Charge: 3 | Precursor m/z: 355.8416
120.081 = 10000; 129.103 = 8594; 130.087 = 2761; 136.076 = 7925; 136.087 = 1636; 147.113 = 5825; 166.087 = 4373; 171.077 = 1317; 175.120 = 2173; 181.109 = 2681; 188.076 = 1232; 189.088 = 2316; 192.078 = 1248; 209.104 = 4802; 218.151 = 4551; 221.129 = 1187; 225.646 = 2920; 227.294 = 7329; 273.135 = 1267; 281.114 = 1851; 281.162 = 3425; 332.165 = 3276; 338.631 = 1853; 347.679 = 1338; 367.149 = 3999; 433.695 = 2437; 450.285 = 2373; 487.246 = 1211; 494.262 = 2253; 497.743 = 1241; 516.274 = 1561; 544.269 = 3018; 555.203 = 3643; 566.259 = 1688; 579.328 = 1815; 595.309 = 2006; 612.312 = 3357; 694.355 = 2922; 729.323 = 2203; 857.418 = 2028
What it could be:
  AHYDEFRK [almost certain]
Elemental formula: C48H68N14O14
Theoretical neutral mass: 1064.5039 Da
Precursor error: -0.9 ppm
Matched intensity: 52%
Cleavages seen: 6 of 7
Peak annotations: y1 (147.113) | y3 (450.285) | y3²⁺ (225.646) | y4 (579.328) | y5 (694.355) | y5²⁺ (347.679) | y6 (857.418) | y7²⁺ (497.743) | y7³⁺ (332.165) | b2 (209.104) | y1-H2O (129.103) | y1-NH3 (130.087) | y4-H2O²⁺ (281.162) | a2 (181.109) | imm. F (120.081) | imm. Y (136.076)

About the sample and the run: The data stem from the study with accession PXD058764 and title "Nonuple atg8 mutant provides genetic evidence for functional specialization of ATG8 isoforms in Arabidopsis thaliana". Sample origin: Arabidopsis thaliana. Sample conditions: strain: Col-0; material: seedlings, 7-day-old; extract: streptavidin pull-down of biotinylated proteins, on-bead trypsin digest. The digestion used trypsin. Instrument: Orbitrap Exploris 480 (fragmentation by HCD).